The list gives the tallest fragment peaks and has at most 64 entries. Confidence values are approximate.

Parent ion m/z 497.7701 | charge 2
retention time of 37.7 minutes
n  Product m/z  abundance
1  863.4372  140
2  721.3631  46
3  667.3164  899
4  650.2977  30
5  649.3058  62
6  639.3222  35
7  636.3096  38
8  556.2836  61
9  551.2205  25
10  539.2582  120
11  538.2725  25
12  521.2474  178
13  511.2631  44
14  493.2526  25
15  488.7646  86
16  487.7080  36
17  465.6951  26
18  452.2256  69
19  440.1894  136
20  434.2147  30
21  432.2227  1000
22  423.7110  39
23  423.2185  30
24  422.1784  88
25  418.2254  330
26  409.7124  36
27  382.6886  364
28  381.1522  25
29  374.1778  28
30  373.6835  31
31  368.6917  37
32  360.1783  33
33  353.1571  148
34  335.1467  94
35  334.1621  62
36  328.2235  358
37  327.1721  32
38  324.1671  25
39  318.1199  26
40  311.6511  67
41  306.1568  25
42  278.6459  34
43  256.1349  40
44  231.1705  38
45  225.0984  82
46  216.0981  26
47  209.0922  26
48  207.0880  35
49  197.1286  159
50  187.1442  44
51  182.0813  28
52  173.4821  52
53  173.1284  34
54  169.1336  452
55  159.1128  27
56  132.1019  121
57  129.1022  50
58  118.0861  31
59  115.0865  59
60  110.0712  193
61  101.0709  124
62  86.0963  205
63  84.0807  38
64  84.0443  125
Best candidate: SQHSVQPVI
How sure: high, 99%
PTMs: none
Monoisotopic mass: 993.5243 Da
Share of listed intensity explained: 80%
Backbone bonds with an ion: 7 of 8
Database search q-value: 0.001
Species: Homo sapiens
Neutral mass: 993.526 Da
Peak assignments:
84.04	imm(Q-NH3)
86.10	imm(L/I)
101.07	imm(Q)
110.07	imm(H)
132.10	y1
169.13	internal PV-CO
197.13	internal PV
207.09	internal HS-H2O
216.10	b2
225.10	internal HS
231.17	y2
306.16	internal HSV-H2O
324.17	internal HSV
328.22	y3
334.16	b6²⁺
335.15	b3-H2O
353.16	b3
373.68	b7-H2O²⁺
374.18	b7-NH3²⁺
382.69	b7²⁺
422.18	b4-H2O
423.22	b8-H2O²⁺
423.71	b8-NH3²⁺
432.22	b8²⁺
440.19	b4
452.23	internal QHSV
488.76	p-H2O²⁺
511.26	a5
521.25	b5-H2O
539.26	b5
639.32	a6
649.31	b6-H2O
667.32	b6
863.44	b8

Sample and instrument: The analysed material came from Homo sapiens. Recorded for this sample: run type: fraction series; strain: SK-N-MC expressing HLA-A*02:01; material: cells; health: Ewing sarcoma; treatment: interferon gamma; dose: 100 IU/mL; time: 24 h; extract: HLA class I peptides (bb7.2 immunoprecipitation); fraction: 4. No protease step here; the peptides were measured undigested. The measurements used Orbitrap Fusion as the mass spectrometer and HCD for fragmentation.